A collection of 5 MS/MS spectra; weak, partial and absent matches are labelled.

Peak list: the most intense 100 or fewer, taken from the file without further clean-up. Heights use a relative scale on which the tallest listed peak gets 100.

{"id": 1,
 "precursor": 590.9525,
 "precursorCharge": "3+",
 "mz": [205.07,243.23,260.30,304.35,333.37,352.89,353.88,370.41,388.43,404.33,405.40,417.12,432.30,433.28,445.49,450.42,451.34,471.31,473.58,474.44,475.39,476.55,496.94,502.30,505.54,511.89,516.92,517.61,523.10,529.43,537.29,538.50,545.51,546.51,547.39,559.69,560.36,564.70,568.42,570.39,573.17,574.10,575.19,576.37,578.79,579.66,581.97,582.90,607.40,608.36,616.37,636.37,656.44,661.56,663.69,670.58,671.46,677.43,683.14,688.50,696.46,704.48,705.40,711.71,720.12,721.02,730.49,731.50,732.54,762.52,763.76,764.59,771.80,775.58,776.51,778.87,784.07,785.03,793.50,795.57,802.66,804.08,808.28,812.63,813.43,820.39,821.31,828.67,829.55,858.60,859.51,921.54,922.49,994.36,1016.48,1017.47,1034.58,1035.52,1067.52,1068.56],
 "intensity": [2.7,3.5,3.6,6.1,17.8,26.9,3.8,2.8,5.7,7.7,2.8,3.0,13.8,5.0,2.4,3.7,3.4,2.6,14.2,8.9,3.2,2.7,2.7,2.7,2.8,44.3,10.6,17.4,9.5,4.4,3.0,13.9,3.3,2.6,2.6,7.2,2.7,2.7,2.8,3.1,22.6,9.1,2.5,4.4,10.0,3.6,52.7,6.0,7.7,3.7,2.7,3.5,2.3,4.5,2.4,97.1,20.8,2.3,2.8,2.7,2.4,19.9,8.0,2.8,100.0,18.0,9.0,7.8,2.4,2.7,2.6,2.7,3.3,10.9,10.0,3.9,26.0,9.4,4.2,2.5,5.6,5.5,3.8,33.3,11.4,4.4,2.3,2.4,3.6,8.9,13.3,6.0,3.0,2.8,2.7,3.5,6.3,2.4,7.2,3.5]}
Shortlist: not identified

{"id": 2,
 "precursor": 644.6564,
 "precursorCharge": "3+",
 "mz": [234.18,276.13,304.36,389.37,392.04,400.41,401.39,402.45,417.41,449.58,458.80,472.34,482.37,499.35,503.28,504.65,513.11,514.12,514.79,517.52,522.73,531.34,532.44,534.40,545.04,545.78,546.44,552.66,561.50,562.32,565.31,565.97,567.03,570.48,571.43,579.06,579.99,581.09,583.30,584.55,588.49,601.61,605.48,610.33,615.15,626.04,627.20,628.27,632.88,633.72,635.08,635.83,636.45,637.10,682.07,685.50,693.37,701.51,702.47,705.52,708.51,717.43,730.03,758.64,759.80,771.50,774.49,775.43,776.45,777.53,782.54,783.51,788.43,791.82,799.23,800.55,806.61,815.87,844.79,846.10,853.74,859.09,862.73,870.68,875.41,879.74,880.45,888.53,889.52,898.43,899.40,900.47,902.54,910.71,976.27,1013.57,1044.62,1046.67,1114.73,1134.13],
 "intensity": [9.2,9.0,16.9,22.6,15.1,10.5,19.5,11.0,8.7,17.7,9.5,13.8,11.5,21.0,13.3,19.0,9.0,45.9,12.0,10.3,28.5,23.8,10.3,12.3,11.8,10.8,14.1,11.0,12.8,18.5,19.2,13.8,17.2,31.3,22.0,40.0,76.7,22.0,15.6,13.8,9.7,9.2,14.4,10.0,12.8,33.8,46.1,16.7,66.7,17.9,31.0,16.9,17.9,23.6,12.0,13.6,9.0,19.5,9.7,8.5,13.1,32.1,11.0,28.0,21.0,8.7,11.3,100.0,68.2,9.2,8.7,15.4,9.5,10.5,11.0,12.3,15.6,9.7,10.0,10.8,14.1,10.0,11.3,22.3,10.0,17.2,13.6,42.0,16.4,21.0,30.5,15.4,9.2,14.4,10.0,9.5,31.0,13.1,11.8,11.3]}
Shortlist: no reliable match

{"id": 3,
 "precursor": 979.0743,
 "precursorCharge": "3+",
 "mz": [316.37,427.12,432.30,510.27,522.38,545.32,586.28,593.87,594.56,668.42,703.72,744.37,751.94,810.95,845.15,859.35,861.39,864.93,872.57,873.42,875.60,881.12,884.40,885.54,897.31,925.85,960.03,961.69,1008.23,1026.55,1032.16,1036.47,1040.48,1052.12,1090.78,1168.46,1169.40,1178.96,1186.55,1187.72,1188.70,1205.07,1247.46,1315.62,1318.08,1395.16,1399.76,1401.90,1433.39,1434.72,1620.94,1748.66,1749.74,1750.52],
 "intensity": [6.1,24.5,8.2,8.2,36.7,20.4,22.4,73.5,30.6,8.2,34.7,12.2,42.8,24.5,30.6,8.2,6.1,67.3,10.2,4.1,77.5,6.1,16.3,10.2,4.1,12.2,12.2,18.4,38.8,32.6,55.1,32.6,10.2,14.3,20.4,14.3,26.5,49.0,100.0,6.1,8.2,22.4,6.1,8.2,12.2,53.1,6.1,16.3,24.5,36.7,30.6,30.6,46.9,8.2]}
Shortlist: none found

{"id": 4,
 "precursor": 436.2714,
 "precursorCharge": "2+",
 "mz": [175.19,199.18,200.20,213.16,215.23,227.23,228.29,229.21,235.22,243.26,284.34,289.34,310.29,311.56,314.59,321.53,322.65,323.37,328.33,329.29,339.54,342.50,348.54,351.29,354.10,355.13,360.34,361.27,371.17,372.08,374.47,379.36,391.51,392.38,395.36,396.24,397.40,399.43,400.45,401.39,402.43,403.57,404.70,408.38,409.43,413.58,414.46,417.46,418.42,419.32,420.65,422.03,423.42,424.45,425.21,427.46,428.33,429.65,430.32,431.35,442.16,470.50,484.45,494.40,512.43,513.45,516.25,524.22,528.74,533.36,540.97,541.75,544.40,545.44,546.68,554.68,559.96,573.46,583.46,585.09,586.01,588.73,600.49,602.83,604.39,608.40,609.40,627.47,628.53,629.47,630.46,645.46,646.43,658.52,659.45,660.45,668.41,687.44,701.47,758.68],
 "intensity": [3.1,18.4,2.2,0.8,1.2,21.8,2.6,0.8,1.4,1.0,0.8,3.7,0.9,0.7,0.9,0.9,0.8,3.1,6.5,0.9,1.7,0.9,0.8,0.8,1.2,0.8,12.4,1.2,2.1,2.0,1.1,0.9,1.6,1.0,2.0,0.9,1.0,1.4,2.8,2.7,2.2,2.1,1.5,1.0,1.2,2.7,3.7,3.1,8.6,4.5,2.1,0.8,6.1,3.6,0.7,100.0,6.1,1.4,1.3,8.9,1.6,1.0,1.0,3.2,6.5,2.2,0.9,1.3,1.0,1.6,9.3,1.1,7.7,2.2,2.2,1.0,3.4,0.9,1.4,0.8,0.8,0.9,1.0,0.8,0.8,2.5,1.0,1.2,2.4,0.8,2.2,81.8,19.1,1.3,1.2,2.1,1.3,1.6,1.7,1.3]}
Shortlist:
#1 IITLAANR (0.98)
Modifications: none | Chemical formula: C38H70N12O11 | Precursor error: -0.5 ppm | Matched intensity: 68% | Order taken from the database: none
Annotated peaks:
y1 175.19
a2 199.18
b2 227.23
y2 289.34
y6(2+) 323.37
b3 328.33
y3 360.34
y3+i 361.27
b4-H2O 423.42
precursor-H2O(2+) 427.46
y4 431.35
b5-H2O 494.40
b5 512.43
b5+i 513.45
y5 544.40
y5+i 545.44
y6 645.46
y6+i 646.43

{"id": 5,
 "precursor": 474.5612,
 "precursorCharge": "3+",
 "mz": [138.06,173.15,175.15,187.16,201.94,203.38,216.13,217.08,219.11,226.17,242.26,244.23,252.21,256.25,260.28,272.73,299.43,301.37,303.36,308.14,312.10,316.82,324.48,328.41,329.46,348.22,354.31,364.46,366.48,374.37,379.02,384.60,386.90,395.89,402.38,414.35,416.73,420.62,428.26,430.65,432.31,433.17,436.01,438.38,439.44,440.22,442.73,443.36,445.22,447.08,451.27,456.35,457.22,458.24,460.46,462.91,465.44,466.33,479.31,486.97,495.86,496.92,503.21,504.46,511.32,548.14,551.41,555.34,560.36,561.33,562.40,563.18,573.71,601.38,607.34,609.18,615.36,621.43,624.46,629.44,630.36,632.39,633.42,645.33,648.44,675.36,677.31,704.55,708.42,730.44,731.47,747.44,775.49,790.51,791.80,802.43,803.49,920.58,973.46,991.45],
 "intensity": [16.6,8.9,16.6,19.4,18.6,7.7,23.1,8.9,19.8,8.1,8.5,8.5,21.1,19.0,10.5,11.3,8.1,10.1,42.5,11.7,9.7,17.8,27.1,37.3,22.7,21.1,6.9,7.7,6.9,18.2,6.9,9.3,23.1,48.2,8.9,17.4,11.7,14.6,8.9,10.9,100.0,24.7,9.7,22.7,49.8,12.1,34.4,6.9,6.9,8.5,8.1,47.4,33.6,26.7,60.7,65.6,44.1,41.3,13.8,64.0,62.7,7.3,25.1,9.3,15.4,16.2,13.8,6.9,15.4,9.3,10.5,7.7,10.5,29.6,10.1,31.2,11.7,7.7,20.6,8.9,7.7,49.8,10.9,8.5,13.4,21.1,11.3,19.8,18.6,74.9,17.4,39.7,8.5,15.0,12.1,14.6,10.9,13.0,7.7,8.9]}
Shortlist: unassigned

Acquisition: Species listed for the study: Bathymodiolus thermophilus and Bathymodiolus azoricus. The sample: material: gill tissue. Proteins were subjected to digestion with trypsin. Fragment tolerance: 0.5 m/z.